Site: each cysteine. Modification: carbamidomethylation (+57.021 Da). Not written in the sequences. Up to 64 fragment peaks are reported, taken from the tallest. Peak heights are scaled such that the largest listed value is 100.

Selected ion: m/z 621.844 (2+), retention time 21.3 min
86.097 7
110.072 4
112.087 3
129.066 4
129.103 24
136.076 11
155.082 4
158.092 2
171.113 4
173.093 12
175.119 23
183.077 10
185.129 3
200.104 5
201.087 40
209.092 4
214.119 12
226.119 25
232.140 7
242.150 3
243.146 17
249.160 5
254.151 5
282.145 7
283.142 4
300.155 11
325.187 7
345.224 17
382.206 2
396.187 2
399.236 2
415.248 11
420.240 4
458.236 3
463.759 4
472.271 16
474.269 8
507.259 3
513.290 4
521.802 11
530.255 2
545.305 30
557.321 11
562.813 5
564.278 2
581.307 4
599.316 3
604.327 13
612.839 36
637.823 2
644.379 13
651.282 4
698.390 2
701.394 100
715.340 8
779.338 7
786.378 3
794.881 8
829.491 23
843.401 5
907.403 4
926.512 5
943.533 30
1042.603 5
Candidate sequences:
  EAVNKGVAELGR	very high, 99%
Bond coverage: 11 of 11
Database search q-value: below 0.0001
From protein: Carveol dehydrogenase (FRAAL0316, Q0RTV6)
Protein's organism: Frankia alni
Interpreted peaks: imm(L/I) 86.097 | imm(R-NH3) 112.087 | y1-NH3 158.092 | internal-AV 171.113 | a2 173.093 | y1 175.119 | b2-H2O 183.077 | b2 201.087 | internal-VN 214.119 | y2 232.140 | internal-NK 243.146 | b3-H2O 282.145 | b3 300.155 | y3 345.224 | b4-H2O 396.187 | internal-VNKG 399.236 | y8++ 415.248 | y9-NH3++ 463.759 | y9++ 472.271 | y4 474.269 | y10-NH3++ 513.290 | y10++ 521.802 | y5 545.305 | y11++ 557.321 | b6-H2O 581.307 | b6 599.316 | precursor-H2O++ 612.839 | y6 644.379 | b7 698.390 | y7 701.394 | y8 829.491 | y9-NH3 926.512 | y9 943.533 | y10 1042.603

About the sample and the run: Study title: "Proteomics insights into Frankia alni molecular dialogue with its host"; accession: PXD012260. The sample was taken from Frankia alni ACN14a. Proteins briefly run into SDS-PAGE, excised as a single band, trypsin-digested; peptides analysed by nanoLC-MS/MS on a Q Exactive HF. Conditions of this sample: strain: ACN14a. The proteins were cleaved with trypsin.